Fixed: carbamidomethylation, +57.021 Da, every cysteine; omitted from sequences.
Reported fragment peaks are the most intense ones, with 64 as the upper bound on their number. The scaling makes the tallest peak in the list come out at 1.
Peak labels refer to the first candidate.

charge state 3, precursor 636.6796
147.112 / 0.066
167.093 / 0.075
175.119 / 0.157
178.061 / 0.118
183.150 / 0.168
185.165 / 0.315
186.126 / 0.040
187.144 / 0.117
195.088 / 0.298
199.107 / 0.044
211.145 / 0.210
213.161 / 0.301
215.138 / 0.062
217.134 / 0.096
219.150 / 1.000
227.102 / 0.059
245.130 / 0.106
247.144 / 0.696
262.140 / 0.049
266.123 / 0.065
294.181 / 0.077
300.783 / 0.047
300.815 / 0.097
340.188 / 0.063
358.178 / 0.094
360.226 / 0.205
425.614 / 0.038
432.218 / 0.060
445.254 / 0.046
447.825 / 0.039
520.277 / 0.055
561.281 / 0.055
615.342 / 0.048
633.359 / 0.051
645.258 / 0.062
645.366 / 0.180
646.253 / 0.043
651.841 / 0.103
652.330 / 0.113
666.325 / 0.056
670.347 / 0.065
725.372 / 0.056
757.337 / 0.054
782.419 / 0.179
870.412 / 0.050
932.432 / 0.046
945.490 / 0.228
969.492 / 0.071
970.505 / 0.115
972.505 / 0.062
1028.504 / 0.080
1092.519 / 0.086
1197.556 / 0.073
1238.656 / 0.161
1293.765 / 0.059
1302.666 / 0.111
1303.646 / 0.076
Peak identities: y1 (175.119); y4 (445.254); y6 (645.366); y7 (782.419); y8 (945.490); y9 (1092.519); y11 (1302.666); y11++ (651.841); y12++ (725.372); b2 (247.144); b3 (360.226); a2 (219.150); p-CH4SO+++ (615.342); int(PL-CO) (183.150); int(VL-CO) (185.165); int(PL) (211.145); int(VL) (213.161); int(FP-CO) (217.134); int(FP) (245.130); int(PLM(ox)) (358.178)
Leading candidate: FVLVFPLM(ox)YHSLNGVR
Posterior probability: 0.99
PTMs: oxidation on M8; Chemical formula: C91H138N22O21S; Calculated monoisotopic mass: 1907.0128 Da; Precursor mass error: +2.2 ppm; Matched intensity: 61%; Bonds covered: 10 of 15; From protein: Succinate dehydrogenase cytochrome b560 subunit, mitochondrial (Sdhc, F7FI92); Precursor neutral mass: 1907.017 Da

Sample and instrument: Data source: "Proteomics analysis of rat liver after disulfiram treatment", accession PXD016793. Species: Rattus norvegicus. Sample details: strain: Sprague-Dawley; material: liver; treatment: disulfiram; dose: 100 mg/kg body weight; medium: standard diet; time: 12 weeks. Enzyme: trypsin. MS instrument: Q Exactive | fragmentation: HCD.